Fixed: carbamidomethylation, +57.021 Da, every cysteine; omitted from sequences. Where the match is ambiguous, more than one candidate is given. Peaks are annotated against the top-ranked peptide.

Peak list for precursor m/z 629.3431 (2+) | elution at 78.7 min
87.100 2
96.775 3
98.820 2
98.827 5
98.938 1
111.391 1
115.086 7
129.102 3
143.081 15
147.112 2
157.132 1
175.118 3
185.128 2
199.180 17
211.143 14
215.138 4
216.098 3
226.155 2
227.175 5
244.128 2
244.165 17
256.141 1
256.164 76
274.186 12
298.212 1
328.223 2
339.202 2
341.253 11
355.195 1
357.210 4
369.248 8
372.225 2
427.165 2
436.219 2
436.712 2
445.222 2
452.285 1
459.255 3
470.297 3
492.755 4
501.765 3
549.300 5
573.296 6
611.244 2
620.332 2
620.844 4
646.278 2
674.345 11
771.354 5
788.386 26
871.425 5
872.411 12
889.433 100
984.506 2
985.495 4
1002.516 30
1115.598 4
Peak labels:
| m/z | ion |
|---|---|
| 147.112 | y1+ |
| 244.165 | y2+ |
| 372.225 | y3+ |
| 459.255 | y4+ |
| 573.296 | y5+ |
| 674.345 | y6+ |
| 788.386 | y7+ |
| 889.433 | y8+ |
| 445.222 | y8++ |
| 1002.516 | y9+ |
| 501.765 | y9++ |
| 1115.598 | y10+ |
| 143.081 | b2+ |
| 256.164 | b3+ |
| 369.248 | b4+ |
| 470.297 | b5+ |
| 129.102 | y1-H2O+ |
| 226.155 | y2-H2O+ |
| 355.195 | y3-NH3+ |
| 771.354 | y7-NH3+ |
| 871.425 | y8-H2O+ |
| 872.411 | y8-NH3+ |
| 436.219 | y8-H2O++ |
| 984.506 | y9-H2O+ |
| 985.495 | y9-NH3+ |
| 492.755 | y9-H2O++ |
| 549.300 | y10-H2O++ |
| 452.285 | b5-H2O+ |
| 115.086 | a2+ |
| 341.253 | a4+ |
| 620.332 | p-H2O++ |
| 157.132 | internal-AL-CO |
| 185.128 | internal-AL |
| 199.180 | internal-LI-CO |
| 215.138 | internal-IT |
| 216.098 | internal-TN |
| 227.175 | internal-LI |
| 298.212 | internal-ALI |
| 328.223 | internal-LIT |
Likeliest peptide: AALITNTNSQPK
Assignment confidence: secure, 99%
Modified residues: none; Chemical formula: C53H92N16O19; Mass error: -0.6 ppm; Intensity explained: 86%; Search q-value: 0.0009; Specificity: one end was not made by the enzyme; Residues the ladder does not order: none

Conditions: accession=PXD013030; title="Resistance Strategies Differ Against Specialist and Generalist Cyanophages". Sample conditions: organism: Synechococcus; treatment: cyanophage infection. The protein sample was treated with trypsin for digestion. These are HCD spectra acquired on Q Exactive.